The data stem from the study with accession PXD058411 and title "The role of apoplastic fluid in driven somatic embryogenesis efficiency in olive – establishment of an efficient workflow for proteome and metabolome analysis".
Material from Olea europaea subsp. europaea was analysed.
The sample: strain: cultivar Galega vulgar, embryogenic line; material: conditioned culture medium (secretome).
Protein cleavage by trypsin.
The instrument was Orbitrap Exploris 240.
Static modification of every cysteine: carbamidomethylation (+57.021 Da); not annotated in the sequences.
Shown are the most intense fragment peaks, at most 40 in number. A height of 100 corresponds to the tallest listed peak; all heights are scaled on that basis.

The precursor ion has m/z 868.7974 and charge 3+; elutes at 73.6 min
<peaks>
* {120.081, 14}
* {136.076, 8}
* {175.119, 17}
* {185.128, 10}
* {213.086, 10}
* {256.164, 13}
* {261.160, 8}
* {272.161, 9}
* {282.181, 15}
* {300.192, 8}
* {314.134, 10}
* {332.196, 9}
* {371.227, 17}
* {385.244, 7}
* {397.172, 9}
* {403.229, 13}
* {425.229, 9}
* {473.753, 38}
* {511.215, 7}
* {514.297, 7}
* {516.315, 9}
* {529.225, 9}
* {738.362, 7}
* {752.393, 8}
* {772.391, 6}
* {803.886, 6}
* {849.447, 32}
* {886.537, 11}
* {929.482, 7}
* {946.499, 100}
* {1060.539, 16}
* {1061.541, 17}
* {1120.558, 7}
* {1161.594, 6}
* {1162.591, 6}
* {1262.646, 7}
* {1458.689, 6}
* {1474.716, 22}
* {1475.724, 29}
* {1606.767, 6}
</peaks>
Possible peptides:
1. VSLAIFLAAIMPDTTNPPSYVLDR: very high, 99%
Modified residues: none
Molecular formula: C119H190N28O35S
Calculated mass: 2603.3669 Da
Bonds covered: 12 of 23
Taxon: Olea europaea
Interpreted peaks: y1 175.12 | y3 403.23 | y6 752.39 | y7 849.45 | y7(2+) 425.23 | y8 946.50 | y8(2+) 473.75 | y9 1060.54 | y10 1161.59 | y11 1262.65 | y13 1474.72 | b3 300.19 | b4 371.23 | b9 886.54 | y8-NH3 929.48 | b3-H2O 282.18 | internal LA 185.13 | internal PD 213.09 | internal LAA 256.16 | internal IF 261.16 | internal SLA 272.16 | internal PDT 314.13 | internal AIF 332.20 | internal SLAI 385.24 | internal PDTTN 529.23 | immonium F 120.08 | immonium Y 136.08 | y9 M+1 1061.54 | y10 M+1 1162.59 | y13 M+1 1475.72